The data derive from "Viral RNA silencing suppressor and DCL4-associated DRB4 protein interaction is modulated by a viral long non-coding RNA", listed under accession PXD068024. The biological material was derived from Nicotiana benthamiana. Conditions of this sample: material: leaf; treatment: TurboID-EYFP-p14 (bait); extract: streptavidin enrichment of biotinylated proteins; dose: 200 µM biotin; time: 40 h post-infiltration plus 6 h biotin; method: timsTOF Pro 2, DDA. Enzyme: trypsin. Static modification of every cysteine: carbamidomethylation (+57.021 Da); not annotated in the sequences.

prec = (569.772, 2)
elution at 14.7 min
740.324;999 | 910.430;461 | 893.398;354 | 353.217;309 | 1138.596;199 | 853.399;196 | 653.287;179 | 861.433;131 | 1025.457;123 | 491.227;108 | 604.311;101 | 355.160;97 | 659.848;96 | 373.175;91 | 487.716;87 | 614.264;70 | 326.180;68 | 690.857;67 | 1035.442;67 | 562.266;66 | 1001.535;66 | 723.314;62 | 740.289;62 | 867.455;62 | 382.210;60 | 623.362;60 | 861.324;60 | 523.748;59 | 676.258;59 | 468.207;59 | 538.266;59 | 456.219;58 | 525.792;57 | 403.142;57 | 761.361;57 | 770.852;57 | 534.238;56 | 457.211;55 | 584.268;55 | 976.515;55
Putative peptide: LDGISYDEAR
Confidence: 99%
Other possibilities: none
Modified residues: none | Elemental formula: C48H75N13O19 | Theoretical neutral mass: 1137.5302 Da | Share of listed intensity explained: 48% | Bond coverage: 6 of 9 | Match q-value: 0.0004 | Neutral mass: 1137.529 Da
Assigned peaks: 373.18 internal DGIS; 653.29 y5; 740.32 y6; 853.40 y7; 893.40 b8; 910.43 y8; 1025.46 y9